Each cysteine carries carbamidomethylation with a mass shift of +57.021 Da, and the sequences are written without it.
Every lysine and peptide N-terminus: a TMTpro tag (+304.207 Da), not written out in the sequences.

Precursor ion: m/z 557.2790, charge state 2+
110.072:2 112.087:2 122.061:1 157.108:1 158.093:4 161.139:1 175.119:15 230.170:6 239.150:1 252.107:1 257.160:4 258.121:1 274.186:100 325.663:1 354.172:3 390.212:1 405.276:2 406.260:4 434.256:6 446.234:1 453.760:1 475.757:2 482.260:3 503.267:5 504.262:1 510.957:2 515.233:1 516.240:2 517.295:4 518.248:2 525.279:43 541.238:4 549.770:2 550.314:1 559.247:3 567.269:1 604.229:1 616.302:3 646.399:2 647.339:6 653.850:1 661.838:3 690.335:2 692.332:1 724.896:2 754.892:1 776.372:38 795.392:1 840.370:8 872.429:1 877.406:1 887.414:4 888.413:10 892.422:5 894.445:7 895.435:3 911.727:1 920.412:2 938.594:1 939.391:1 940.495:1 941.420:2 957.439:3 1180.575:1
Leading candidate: EM[Oxidation]SGDVR [95%]
Modified residues: oxidation on M2; Calculated mass: 1112.5457 Da; Explained intensity: 67%; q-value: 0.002; Protein: Annexin A6 (ANXA6, P08133); Location: 581-587; Species: Homo sapiens; Observed mass: 1112.543 Da; Order not fixed by the main ion series: M2-S3, G4-D5
Labelled peaks:
112.087	imm R-NH3
157.108	y1-H2O
158.093	y1-NH3
175.119	y1
257.160	y2-NH3
274.186	y2
406.260	a1
434.256	b1
446.234	y4
516.240	y5-NH3
517.295	b2-CH4SO
525.279	precursor-CH4SO++
616.302	y6-CH4SO
776.372	b5-CH4SO
840.370	b5

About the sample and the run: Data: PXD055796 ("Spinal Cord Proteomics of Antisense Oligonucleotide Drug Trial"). Organism: Homo sapiens. Sample conditions: run type: fraction series; material: spinal cord tissue; extract: high-pH reversed-phase peptide fraction; fraction: 23. Proteins were subjected to digestion with trypsin. MS instrument: Orbitrap Astral | fragmentation: HCD.